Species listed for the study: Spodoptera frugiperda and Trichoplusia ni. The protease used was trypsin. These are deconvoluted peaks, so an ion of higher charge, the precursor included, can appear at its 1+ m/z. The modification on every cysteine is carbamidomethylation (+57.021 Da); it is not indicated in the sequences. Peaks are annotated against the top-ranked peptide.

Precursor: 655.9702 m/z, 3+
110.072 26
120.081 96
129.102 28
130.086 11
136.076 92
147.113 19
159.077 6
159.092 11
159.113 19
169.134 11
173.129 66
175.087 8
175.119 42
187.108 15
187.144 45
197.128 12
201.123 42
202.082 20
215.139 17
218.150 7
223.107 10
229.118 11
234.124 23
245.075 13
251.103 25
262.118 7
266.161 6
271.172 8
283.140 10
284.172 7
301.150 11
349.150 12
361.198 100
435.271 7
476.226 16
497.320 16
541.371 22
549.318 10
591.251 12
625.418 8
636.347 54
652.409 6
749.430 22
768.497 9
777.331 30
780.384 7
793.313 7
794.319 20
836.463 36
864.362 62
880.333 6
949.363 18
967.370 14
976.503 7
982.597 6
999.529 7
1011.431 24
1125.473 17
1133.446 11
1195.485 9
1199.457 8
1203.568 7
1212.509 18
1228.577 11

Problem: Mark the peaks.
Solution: 175.119 y1, 435.271 y3, 549.318 y4, 636.347 y5, 749.430 y6, 836.463 y7, 999.529 y8, 793.313 b6, 880.333 b7, 967.370 b8, 949.363 b8-H2O, 1199.457 b10-H2O, 251.103 a2, 349.150 int SNF, 120.081 immonium F, 136.076 immonium Y

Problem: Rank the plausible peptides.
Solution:
1. DYDRNESSYSLSNFLR - secure, 99%

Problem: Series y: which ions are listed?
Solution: y1, y3, y4, y5, y6, y7 and y8.

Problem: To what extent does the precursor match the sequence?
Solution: Theory gives m/z 655.9694; the error is then +1.2 ppm.

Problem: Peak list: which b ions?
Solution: b6, b7 and b8.

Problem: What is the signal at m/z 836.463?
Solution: For m/z 836.463, the assignment is y7: the last 7 residues (SLSNFLR), charge 1+.